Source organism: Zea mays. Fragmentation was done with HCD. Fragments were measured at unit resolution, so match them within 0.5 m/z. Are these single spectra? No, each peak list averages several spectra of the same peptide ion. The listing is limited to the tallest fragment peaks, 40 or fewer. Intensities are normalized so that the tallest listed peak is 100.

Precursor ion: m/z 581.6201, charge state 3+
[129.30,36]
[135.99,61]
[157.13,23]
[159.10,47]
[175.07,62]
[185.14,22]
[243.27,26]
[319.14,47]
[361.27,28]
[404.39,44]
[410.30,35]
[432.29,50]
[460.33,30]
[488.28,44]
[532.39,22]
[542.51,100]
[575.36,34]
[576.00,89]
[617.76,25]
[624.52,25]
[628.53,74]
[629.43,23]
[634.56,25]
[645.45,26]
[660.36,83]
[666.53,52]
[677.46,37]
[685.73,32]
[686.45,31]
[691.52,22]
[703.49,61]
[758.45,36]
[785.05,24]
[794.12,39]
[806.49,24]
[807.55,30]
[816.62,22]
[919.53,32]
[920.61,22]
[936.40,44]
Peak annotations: immonium Y 135.99, y1-H2O 157.13, y1 175.07, b7++ 404.39, b4 488.28, y8++ 542.51, parent-H2O+++ 576.00, y10++ 628.53, b6 660.36, y11++ 685.73, b13++ or y13-H2O++ 785.05, y13++ 794.12, y6 807.55, b8 936.40
Likeliest peptide: RTDDGDFELSLYRR
Confidence: 99%
Formula: C74H115N23O26